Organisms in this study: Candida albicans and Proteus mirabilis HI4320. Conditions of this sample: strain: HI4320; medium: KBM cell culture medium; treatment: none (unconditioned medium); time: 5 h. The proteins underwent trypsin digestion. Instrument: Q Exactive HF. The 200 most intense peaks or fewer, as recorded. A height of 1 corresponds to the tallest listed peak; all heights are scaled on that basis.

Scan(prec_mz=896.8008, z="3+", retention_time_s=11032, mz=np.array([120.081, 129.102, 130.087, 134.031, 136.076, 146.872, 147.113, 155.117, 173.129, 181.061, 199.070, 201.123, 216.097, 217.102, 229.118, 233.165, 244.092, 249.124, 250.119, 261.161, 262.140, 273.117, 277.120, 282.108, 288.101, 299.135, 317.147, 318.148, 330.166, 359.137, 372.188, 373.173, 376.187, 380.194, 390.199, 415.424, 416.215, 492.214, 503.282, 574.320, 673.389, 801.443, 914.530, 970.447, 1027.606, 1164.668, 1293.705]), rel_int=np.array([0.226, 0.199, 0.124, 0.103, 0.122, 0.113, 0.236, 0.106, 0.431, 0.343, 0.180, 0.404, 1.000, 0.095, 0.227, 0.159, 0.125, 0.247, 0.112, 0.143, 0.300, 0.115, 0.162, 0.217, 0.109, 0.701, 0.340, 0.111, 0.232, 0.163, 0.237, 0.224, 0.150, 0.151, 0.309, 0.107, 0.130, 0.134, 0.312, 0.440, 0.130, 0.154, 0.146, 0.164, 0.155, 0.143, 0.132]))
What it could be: {"SQTVEFLVDNYVEHLIQVALQDK": 0.99}
Mods: none
Calculated mass: 2687.3806 Da
Precursor mass error: -0.0 ppm
Bonds covered: 14 of 22
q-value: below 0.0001
Taxon: Proteus mirabilis
Residues the ladder does not order: S1-Q2, E5-V12
Assignments: 120.081 -> Imm-F | 129.102 -> y1-H2O | 130.087 -> y1-NH3 | 136.076 -> Imm-Y | 147.113 -> y1 | 173.129 -> internal TV-CO | 199.070 -> b2-NH3 | 201.123 -> internal TV | 216.097 -> b2 | 217.102 -> b2 isotope | 229.118 -> internal VE | 233.165 -> internal FL-CO | 244.092 -> internal QD | 249.124 -> internal EF-CO | 261.161 -> internal FL | 262.140 -> y2 | 277.120 -> internal EF | 299.135 -> b3-H2O | 317.147 -> b3 | 318.148 -> b3 isotope | 330.166 -> internal TVE | 372.188 -> y3-H2O | 373.173 -> y3-NH3 | 376.187 -> internal VEF | 380.194 -> internal EHL | 390.199 -> y3 | 416.215 -> b4 | 503.282 -> y4 | 574.320 -> y5 | 673.389 -> y6 | 801.443 -> y7 | 914.530 -> y8 | 1027.606 -> y9 | 1164.668 -> y10 | 1293.705 -> y11